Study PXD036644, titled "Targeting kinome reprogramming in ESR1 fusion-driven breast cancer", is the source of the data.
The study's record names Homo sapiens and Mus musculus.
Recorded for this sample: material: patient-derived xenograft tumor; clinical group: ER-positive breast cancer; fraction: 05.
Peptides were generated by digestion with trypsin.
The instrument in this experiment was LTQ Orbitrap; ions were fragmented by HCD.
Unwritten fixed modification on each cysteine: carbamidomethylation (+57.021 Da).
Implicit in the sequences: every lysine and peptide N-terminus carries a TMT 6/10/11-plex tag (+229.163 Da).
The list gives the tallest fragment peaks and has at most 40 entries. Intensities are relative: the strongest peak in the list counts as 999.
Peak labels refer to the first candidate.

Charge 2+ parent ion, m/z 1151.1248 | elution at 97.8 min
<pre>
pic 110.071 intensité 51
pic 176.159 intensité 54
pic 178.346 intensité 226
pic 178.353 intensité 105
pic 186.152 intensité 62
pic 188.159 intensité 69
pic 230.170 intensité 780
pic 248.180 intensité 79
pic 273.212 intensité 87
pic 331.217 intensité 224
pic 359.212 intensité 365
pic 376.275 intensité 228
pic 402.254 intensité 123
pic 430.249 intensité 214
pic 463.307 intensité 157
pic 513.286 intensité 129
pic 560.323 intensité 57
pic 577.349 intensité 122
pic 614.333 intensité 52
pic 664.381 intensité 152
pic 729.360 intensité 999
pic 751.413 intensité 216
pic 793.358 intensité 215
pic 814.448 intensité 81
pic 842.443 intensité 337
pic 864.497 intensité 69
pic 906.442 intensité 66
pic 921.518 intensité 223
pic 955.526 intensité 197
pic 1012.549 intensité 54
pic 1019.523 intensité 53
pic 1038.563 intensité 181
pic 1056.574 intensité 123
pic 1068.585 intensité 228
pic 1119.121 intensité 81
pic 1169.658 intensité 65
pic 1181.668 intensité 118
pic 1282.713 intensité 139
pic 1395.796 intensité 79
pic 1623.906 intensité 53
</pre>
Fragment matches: 376.275 = y(1) | 463.307 = y(2) | 577.349 = y(3) | 664.381 = y(4) | 751.413 = y(5) | 864.497 = y(6) | 921.518 = y(7) | 1068.585 = y(8) | 1181.668 = y(9) | 1282.713 = y(10) | 1395.796 = y(11) | 1623.906 = y(13) | 359.212 = b(1) | 430.249 = b(2) | 793.358 = b(5) | 906.442 = b(6) | 1019.523 = b(7) | 560.323 = y(3)-NH3 | 513.286 = b(3)-CH4SO | 614.333 = b(4)-CH4SO | 729.360 = b(5)-CH4SO | 842.443 = b(6)-CH4SO | 955.526 = b(7)-CH4SO | 1056.574 = b(8)-CH4SO | 1169.658 = b(9)-CH4SO | 331.217 = a(1) | 402.254 = a(2) | 1119.121 = prec-CH4SO++ | 230.170 = intact tag
Ranking:
1. EAM(ox)TDIITLFGLSSNSK, 0.98
Modified residues: oxidation on M3; Monoisotopic mass: 2300.2339 Da; Matched intensity: 85%; Bond coverage: 15 of 16; From protein: Carnitine O-palmitoyltransferase 1, liver isoform (CPT1A, P50416); Protein positions: 756-772; Residues whose order the peaks leave open: M3-T4